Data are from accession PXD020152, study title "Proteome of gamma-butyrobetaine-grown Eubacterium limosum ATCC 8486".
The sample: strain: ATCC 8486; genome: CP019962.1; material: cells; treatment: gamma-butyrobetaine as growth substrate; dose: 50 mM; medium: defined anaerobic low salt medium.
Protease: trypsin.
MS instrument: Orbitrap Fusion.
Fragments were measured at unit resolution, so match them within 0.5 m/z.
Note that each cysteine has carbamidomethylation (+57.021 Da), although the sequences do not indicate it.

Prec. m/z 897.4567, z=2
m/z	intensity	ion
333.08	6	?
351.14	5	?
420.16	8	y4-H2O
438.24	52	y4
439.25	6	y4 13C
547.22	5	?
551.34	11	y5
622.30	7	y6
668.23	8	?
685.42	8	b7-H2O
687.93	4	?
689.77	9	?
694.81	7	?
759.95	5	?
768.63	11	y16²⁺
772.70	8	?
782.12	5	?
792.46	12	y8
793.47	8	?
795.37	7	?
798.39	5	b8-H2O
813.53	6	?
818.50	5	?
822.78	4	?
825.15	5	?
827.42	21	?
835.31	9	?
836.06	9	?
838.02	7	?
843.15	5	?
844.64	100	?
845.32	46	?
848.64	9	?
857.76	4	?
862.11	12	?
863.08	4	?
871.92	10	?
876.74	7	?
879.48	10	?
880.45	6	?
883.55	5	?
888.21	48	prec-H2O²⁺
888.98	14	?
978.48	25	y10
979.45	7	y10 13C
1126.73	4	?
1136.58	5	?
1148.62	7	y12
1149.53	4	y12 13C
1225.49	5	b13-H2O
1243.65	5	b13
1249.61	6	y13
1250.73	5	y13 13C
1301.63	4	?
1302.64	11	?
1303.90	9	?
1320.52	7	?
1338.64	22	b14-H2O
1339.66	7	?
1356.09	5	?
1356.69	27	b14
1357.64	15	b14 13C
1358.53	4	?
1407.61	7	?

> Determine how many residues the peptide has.
Residue count: 18.

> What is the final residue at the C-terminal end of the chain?
Lysine (K).

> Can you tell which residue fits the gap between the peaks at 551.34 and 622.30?
For a gap of 70.96, the match is alanine (A), with residue mass 71.04.

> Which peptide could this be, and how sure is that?
EEQGTTGIGEGIAIPHGK [0.99]

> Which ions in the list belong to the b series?
b13 and b14.

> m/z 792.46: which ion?
You are looking at y8 at m/z 792.46, which corresponds to the last 8 residues (GIAIPHGK), charge 1+.

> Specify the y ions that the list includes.
y4, y5, y6, y8, y10, y12, y13 and y16.

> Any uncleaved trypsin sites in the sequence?
Missed cleavages: none.